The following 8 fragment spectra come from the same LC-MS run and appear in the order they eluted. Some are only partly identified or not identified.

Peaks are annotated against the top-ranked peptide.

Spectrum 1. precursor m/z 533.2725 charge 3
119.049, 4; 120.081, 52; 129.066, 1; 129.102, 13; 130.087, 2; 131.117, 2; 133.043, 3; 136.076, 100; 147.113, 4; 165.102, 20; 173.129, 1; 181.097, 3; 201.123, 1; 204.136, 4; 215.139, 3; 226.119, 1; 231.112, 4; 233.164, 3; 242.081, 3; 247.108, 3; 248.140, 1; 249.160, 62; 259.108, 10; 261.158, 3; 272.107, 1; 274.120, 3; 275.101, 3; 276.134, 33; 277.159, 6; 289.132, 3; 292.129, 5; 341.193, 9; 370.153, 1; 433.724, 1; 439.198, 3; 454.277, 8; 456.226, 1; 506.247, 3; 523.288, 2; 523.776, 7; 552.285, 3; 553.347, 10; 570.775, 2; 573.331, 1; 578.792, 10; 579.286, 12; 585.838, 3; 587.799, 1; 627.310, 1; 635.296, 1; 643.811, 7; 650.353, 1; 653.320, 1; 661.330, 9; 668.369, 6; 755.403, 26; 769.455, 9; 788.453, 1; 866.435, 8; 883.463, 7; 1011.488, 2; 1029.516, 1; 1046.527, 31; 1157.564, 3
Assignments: 147.113 y1 | 341.193 y2 | 454.277 y3 | 553.347 y4 | 668.369 y5 | 755.403 y6 | 883.463 y7 | 1046.527 y8 | 587.799 y9 2+ | 661.330 y10 2+ | 277.159 b2 | 552.285 b4 | 129.102 y1-H2O | 130.087 y1-NH3 | 650.353 y5-H2O | 866.435 y7-NH3 | 433.724 y7-NH3 2+ | 1157.564 y9-NH3 | 578.792 y9-H2O 2+ | 579.286 y9-NH3 2+ | 249.160 a2 | 233.164 int(IF-CO) | 248.140 int(FQ-CO) | 261.158 int(IF) | 276.134 int(FQ) | 292.129 int(QY) | 439.198 int(FQY) | 120.081 imm F | 136.076 imm Y
ID: YIFQYQSDVIH(+57.02)K
Probability: 75%

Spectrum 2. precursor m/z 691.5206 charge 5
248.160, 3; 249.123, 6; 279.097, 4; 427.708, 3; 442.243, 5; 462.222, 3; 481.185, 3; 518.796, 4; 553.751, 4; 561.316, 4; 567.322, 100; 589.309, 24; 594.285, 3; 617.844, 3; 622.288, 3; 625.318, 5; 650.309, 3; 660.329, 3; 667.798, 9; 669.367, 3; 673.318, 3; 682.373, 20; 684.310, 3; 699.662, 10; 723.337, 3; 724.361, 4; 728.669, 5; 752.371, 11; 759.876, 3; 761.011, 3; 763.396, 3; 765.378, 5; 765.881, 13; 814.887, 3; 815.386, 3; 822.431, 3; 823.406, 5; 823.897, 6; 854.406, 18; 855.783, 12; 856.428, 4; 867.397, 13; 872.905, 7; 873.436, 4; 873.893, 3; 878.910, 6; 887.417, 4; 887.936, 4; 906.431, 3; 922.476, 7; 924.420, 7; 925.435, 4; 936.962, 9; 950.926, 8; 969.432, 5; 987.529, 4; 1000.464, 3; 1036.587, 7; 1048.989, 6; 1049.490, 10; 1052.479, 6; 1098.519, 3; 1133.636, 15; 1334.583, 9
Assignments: 248.160 y2 | 594.285 y5 | 854.406 y7 | 427.708 y7 2+ | 969.432 y8 | 553.751 y9 2+ | 1334.583 y11 | 667.798 y11 2+ | 950.926 y16 2+ | 1000.464 y17 2+ | 1048.989 y18 2+ | 699.662 y18 3+ | 728.669 y19 3+ | 442.243 b4 | 589.309 b5 | 752.371 b6 | 867.397 b7 | 924.420 b8 | 1052.479 b9 | 1098.519 b20-H2O 2+ | 561.316 a5 | 481.185 int(PMHD) | 650.309 int(PVGVC(+57.02)H) | 1049.490 y18 2+ 13C
ID: RPSTFYDGQTNSPVGVC(+57.02)HIPMHDPYC(+57.02)SVTK picked at isotope +3
Probability: 95%
Monoisotopic mass: 3449.5591 Da | Protein match: S-methyl-5'-thioadenosine phosphorylase (v1g214799, A7SN31) | Residues: 116-145 | Organism: Nematostella vectensis

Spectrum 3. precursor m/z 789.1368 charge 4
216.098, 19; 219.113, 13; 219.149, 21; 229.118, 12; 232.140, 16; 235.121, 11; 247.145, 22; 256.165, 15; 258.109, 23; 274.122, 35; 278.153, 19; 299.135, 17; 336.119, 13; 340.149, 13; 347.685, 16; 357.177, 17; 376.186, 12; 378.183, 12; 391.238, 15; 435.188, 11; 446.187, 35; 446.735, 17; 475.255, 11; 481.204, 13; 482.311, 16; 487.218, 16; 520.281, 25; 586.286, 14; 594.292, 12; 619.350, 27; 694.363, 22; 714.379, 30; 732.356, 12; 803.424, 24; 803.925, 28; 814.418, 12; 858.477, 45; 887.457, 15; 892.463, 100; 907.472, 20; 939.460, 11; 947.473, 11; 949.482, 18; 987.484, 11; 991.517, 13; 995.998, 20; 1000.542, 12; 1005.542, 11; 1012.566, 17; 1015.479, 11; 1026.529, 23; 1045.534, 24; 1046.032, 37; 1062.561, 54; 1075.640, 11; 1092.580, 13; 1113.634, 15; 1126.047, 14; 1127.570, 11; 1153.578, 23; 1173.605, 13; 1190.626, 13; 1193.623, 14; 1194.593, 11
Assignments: 278.153 y2 | 391.238 y3 | 520.281 y4 | 619.350 y5 | 949.482 y8 | 1153.578 y10 | 446.187 b4 | 299.135 b3-H2O
ID: TSQEVFVM(+15.99)APHSKDPSIQGFC(+57.02)GIVEIMK picked at isotope +2
Probability: 85%
Monoisotopic mass: 3150.5188 Da | Protein match: Vitellogenin (NEMVEDRAFT_v1g205229, A7S177) | Residues: 1014-1041 | Organism: Nematostella vectensis

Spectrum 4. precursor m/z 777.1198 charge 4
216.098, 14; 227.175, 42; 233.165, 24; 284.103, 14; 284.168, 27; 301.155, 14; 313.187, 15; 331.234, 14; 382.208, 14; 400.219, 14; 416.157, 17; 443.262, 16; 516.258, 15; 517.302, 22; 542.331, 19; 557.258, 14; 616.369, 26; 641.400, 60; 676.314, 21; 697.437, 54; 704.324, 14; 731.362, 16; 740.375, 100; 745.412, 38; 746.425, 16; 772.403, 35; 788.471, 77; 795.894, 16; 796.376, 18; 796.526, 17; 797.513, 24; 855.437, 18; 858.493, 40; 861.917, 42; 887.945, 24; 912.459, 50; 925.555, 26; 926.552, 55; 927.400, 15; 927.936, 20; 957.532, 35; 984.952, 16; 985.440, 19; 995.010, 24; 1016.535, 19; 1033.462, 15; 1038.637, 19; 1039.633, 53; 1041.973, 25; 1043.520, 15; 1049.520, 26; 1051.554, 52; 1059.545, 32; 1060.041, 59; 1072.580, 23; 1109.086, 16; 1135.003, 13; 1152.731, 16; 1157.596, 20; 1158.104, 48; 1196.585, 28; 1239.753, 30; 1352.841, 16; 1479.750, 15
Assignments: 284.168 y2 | 516.258 y4 | 855.437 y7 | 912.459 y8 | 1049.520 y9 | 1196.585 y10 | 1479.750 y13 | 740.375 y13 2+ | 861.917 y15 2+ | 984.952 y17 2+ | 1041.973 y18 2+ | 1135.003 y19 2+ | 731.362 y13-H2O 2+ | 795.894 y14-H2O 2+ | 796.376 y14-NH3 2+ | 1033.462 y18-NH3 2+ | 557.258 b6-NH3 | 704.324 b7-NH3 | 416.157 int(WND)
ID: GSTTNLFIWNDMNEPSVFHGPEITMHK picked at isotope +3
Probability: 85%
Monoisotopic mass: 3101.4375 Da | Protein match: Glucosidase II subunit alpha (NEMVEDRAFT_v1g238696, A7RJ81) | Residues: 473-499 | Organism: Nematostella vectensis

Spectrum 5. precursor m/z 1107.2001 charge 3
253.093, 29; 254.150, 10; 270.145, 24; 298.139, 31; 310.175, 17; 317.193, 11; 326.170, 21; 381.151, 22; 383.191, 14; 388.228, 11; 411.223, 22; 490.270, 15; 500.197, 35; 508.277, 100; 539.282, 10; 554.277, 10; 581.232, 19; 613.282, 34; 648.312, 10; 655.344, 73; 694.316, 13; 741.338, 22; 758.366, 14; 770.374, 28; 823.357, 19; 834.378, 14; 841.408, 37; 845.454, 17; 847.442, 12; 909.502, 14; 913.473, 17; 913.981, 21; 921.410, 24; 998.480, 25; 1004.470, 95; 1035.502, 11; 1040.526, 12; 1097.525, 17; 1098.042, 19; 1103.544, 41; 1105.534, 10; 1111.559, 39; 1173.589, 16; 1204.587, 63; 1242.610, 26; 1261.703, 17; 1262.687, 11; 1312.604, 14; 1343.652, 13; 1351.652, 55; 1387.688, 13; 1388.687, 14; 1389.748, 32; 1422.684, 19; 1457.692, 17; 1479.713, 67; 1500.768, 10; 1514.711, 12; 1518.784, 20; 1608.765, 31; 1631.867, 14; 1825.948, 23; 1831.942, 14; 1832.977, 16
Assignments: 310.175 y2 | 411.223 y3 | 508.277 y4 | 655.344 y5 | 770.374 y6 | 841.408 y7 | 1004.470 y8 | 1103.544 y9 | 1204.587 y10 | 1351.652 y11 | 1422.684 y12 | 1479.713 y13 | 1608.765 y14 | 500.197 b5 | 613.282 b6 | 741.338 b7 | 998.480 b9 | 1111.559 b10 | 1242.610 b11 | 1343.652 b12 | 1457.692 b13 | 1514.711 b14 | 490.270 y4-H2O | 254.150 int(GPV) | 298.139 int(PAE) | 326.170 int(PVE) | 383.191 int(GPVE) | 539.282 int(PAEIQ)
ID: SDPAEIQKEIMTNGPVEGAFTVYADFPTYK picked at isotope +1
Probability: 99%
Monoisotopic mass: 3317.5802 Da | Protein match: Peptidase C1A papain C-terminal domain-containing protein (NEMVEDRAFT_v1g191860, A7SNX0) | Residues: 157-186 | Organism: Nematostella vectensis

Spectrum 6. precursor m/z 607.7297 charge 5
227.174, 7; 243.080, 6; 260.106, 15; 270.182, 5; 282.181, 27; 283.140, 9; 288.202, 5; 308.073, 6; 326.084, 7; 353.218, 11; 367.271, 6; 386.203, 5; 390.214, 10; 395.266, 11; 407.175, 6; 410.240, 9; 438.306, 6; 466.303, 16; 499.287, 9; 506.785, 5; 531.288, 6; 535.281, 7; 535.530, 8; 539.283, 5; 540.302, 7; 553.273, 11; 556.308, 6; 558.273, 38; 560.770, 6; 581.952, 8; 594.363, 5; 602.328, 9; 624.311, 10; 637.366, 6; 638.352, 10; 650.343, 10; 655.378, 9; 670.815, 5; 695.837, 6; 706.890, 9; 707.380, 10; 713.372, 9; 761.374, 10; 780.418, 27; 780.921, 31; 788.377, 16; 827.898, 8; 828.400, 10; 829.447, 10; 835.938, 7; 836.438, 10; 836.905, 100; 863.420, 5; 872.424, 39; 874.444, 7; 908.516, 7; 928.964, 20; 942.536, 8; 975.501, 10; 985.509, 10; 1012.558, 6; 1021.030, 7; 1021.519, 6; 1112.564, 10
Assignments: 390.214 y3 | 553.273 y4 | 624.311 y5 | 761.374 y6 | 874.444 y7 | 975.501 y8 | 1112.564 y9 | 695.837 y11 2+ | 788.377 y13 2+ | 836.905 y14 2+ | 558.273 y14 3+ | 872.424 y15 2+ | 581.952 y15 3+ | 928.964 y16 2+ | 985.509 y17 2+ | 1021.030 y18 2+ | 713.372 y19 3+ | 270.182 b3 | 556.308 b6 | 655.378 b7 | 827.898 y14-H2O 2+ | 828.400 y14-NH3 2+ | 863.420 y15-H2O 2+ | 353.218 b4-H2O | 539.283 b6-NH3 | 637.366 b7-H2O | 638.352 b7-NH3 | 227.174 int(LL) | 282.181 int(PAL) | 283.140 int(PGQ) | 386.203 int(TANV) | 395.266 int(PALL) | 407.175 int(QFM) | 466.303 int(PALLA)
ID: GVLTANVLGAPALLAPGQFMHTLHAYGWK picked at isotope +1
Probability: 99%
Monoisotopic mass: 3032.6059 Da | Protein match: Lipoxygenase domain-containing protein (NEMVEDRAFT_v1g248632, A7T2W5) | Residues: 39-67 | Organism: Nematostella vectensis

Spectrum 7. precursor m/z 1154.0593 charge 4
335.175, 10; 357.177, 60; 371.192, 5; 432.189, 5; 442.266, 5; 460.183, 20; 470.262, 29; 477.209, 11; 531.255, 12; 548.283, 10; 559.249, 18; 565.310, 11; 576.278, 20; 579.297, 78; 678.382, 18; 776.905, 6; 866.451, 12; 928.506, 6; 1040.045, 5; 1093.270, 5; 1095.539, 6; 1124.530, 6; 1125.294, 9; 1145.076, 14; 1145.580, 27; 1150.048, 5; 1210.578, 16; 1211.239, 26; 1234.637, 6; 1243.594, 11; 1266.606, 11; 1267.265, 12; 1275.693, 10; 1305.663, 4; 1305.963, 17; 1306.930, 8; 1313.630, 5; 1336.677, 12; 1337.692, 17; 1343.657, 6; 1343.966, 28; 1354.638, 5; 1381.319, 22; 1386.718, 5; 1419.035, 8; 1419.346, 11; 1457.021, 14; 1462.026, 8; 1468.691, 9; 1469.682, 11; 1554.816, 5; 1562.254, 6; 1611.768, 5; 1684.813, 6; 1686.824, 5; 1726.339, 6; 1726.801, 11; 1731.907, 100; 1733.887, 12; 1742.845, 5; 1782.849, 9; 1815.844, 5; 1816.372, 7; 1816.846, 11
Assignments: 335.175 y3 | 579.297 y5 | 928.506 y8 | 1354.638 y11 | 1562.254 y26 2+ | 1210.578 y30 3+ | 1243.594 y31 3+ | 1267.265 y32 3+ | 1381.319 y35 3+ | 1419.035 y36 3+ | 1462.026 y37 3+ | 357.177 b3 | 470.262 b4 | 1684.813 y14-NH3 | 1815.844 y15-NH3 | 442.266 a4 | 371.192 int(QEI) | 1816.846 y15-NH3 13C
ID: VQEILNDAVFDEDHDELVIVKDIEMFSLC(+57.02)EHHLVPFMGK picked at isotope +2
Probability: 50%
Not ruled out: VQEILN(+0.98)DAVFDEDHDELVIVKDIEMFSLC(+57.02)EHHLVPFMGK picked at isotope +1 (40%)
The extra dalton could be deamidation or an isotope peak.
Protein match: GTP cyclohydrolase 1 (NEMVEDRAFT_v1g199909, A7RNY6) | Residues: 68-106 | Organism: Nematostella vectensis

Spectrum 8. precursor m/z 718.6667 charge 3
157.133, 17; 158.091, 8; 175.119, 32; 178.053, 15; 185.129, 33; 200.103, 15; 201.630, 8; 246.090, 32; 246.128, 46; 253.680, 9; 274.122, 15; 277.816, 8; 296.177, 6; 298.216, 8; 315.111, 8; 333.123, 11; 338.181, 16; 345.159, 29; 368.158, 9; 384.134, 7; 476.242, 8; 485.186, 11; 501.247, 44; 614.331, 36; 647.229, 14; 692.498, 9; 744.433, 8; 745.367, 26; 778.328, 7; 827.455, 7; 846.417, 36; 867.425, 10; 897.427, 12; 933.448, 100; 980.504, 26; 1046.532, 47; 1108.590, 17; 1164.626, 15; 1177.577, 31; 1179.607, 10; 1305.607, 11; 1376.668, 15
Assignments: 175.119 y1 | 338.181 y2 | 501.247 y3 | 614.331 y4 | 745.367 y5 | 846.417 y6 | 933.448 y7 | 1046.532 y8 | 1177.577 y9 | 1376.668 y11 | 246.090 b2 | 333.123 b3 | 778.328 b7 | 158.091 y1-NH3 | 315.111 b3-H2O | 647.229 b6-H2O | 157.133 int(AI-CO) | 185.129 int(AI) | 200.103 int(AQ)
ID: (+43.01)-AMSC(+57.02)TAIAQMLSTMLYYR
Probability: 80%

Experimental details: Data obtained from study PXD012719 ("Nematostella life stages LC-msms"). The material is from Nematostella vectensis. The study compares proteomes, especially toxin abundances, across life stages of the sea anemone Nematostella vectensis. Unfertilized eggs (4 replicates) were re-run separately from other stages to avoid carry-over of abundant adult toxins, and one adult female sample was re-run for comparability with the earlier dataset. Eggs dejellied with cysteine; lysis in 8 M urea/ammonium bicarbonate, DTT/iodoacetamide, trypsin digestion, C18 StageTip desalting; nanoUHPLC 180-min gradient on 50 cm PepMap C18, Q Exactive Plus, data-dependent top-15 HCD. The peptides come from proteins digested with trypsin. MS/MS fragmentation: HCD.